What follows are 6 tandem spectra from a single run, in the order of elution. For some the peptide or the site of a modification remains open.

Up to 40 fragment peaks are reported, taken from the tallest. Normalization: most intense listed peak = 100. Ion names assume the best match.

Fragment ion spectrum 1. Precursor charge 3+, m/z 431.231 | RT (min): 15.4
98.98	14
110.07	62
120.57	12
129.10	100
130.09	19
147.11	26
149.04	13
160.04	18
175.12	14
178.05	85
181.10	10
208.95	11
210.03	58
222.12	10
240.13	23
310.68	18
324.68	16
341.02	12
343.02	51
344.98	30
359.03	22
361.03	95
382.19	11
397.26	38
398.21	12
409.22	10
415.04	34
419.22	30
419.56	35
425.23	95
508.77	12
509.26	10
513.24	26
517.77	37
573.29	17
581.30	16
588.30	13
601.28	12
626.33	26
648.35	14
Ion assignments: y1 +K 147.11, y3 +NH 398.21, y4 +N(+0.98) 513.24, y5 +L 626.33, y6²⁺ +H 382.19, y9²⁺ +ASL 517.77, b10²⁺ 573.29, y1-H2O 129.10, y1-NH3 130.09, y9-H2O²⁺ 508.77, y9-NH3²⁺ 509.26, b2-H2O 240.13, b2-H2O²⁺ 120.57, b6-H2O 648.35, b6-H2O²⁺ 324.68, parent-H2O³⁺ 425.23, int(ASLH) 409.22, imm H 110.07
Shortlist:
1. EKASLHLN(+0.98)NHK (highly likely)
PTMs: deamidation on N8; Observed mass: 1290.671 Da

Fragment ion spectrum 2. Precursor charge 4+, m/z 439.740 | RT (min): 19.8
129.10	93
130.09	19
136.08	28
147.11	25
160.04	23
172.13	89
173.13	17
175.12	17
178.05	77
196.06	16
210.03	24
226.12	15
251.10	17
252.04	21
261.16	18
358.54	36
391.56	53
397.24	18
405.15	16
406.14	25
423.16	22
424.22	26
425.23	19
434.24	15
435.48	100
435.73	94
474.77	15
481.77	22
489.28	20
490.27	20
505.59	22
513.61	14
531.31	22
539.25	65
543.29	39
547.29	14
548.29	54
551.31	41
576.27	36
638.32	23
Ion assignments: y1 +K 147.11, y2 +N 261.16, y3 +Y 424.22, y4 +D 539.25, y5 +V 638.32, y12³⁺ 505.59, y13³⁺ +L 543.29, y1-H2O 129.10, y1-NH3 130.09, b9-NH3²⁺ 551.31, parent-NH3⁴⁺ 435.48, imm Y 136.08, parent-NH3⁴⁺ 13C 435.73
Shortlist:
1. KLSQEHK(+57.02)PLVDYNK (less likely)
2. KLSQEH(+57.02)KPLVDYNK (less likely)
3. K(+57.02)LSQEHKPLVDYNK (less likely)
4. (+57.02)-KLSQEHKPLVDYNK (less likely)
The fragments leave the site open.
Observed mass: 1754.931 Da

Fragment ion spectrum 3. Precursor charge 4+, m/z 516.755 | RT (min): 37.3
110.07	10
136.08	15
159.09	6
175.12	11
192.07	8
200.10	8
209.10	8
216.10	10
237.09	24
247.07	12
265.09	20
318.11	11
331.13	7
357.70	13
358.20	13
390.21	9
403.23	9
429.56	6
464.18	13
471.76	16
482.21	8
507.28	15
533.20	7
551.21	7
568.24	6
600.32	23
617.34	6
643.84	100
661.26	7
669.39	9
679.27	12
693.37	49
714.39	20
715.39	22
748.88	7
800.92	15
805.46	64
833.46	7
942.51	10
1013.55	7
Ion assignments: y1 +R 175.12, y6 805.46, y6²⁺ 403.23, y7 +H 942.51, y7²⁺ 471.76, y8 +A 1013.55, y8²⁺ 507.28, y9²⁺ +W 600.32, y10²⁺ +S 643.84, y10³⁺ 429.56, y11²⁺ +V 693.37, y13²⁺ +SQ 800.92, b2 +M(+31.99)T 265.09, b4 +AQ 464.18, b5 +S 551.21, b6 +Q 679.27, y12-NH3²⁺ 748.88, b2-H2O 247.07, b3-H2O 318.11, b5-H2O 533.20, b6-H2O 661.26, a2 237.09, int(AQ) 200.10, int(AH) 209.10, int(QS) 216.10, int(SWAH) 482.21, imm H 110.07, imm Y 136.08, imm W 159.09
Shortlist:
1. M(+31.99)TAQSQVSWAHPEYIKR (highly likely)
PTMs: dioxidation on M1; Observed mass: 2062.991 Da

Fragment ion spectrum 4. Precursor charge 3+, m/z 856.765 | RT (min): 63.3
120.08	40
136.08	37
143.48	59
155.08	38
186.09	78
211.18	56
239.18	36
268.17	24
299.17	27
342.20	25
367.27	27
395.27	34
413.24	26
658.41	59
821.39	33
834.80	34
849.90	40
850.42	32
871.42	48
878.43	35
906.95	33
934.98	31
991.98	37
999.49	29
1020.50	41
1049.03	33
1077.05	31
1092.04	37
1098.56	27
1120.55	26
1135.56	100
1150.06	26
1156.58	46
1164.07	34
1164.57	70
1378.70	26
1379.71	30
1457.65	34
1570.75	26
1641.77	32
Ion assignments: y8 871.42, y9 +Q 999.49, y10 +V 1098.56, y13 +DED 1457.65, y14 +L 1570.75, y15 +A 1641.77, y15²⁺ 821.39, y18²⁺ +DLL 991.98, y20²⁺ +SI 1092.04, y21²⁺ +S 1135.56, b2 +(+57.02)-AG 186.09, b3 +L 299.17, int(IDL) 342.20, int(DLLA) 413.24
Shortlist:
1. (+57.02)-AGLSSIDLLALDEDVQGQVSESHK (less likely)
Observed mass: 2567.273 Da

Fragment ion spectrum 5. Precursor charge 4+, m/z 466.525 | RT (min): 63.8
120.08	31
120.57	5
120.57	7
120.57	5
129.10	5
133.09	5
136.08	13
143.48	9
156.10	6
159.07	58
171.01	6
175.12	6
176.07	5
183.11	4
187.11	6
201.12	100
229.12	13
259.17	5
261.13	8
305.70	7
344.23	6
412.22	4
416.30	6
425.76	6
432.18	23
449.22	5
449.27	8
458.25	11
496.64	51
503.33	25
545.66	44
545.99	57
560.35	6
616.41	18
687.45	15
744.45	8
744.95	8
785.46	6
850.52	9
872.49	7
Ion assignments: y1 +R 175.12, y3 +IK 416.30, y4 +S 503.33, y5 +L 616.41, y6 +A 687.45, y6²⁺ 344.23, y7 +Y 850.52, y7²⁺ 425.76, y12²⁺ 744.45, y12³⁺ 496.64, y13³⁺ +F 545.66, b2 +DI 229.12, a2 201.12, int(PEK(+57.02)) 412.22, imm F 120.08, imm Y 136.08, y13³⁺ 13C 545.99, y12²⁺ 13C 744.95
Shortlist:
1. DIFPEK(+57.02)LIYALSIKR (about even)
2. DIFPE(+57.02)KLIYALSIKR (less likely)
The fragments leave the site open.
Observed mass: 1862.071 Da

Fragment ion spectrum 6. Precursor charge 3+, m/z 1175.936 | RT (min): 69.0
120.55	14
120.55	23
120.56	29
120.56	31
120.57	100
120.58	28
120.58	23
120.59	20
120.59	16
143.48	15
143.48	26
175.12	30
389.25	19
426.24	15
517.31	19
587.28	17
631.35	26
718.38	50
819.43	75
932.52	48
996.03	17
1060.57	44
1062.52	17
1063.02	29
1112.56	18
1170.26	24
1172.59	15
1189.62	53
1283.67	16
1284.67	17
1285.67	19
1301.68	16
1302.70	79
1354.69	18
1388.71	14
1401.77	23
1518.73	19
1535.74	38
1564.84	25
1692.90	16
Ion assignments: y1 +R 175.12, y3 +TL 389.25, y4 +Q 517.31, y5 +N 631.35, y6 +S 718.38, y7 +T 819.43, y8 +L 932.52, y9 +Q 1060.57, y10 +E 1189.62, y11 +L 1302.70, y12 +V 1401.77, y13 +Y 1564.84, y14 +Q 1692.90, b5 587.28, b18²⁺ 1063.02, b19²⁺ +V 1112.56, y10-NH3 1172.59, y11-NH3 1285.67, b13-H2O 1518.73, parent-NH3³⁺ 1170.26, int(PSIQ) 426.24
Shortlist:
1. C(+57.02)LAEILK(+58.01)TDSLSM(+15.99)PSIQYVLEQLTSNQTLR (less likely)
Observed mass: 3524.786 Da

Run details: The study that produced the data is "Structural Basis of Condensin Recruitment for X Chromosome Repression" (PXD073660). The origin of the sample is Caenorhabditis elegans. Experimental condition: treatment: BS3 cross-linking; dose: 0.5 mM BS3; extract: in-gel trypsin digest of cross-linked bands. Digestion enzyme: trypsin. Mass spectrometer used: Orbitrap Ascend.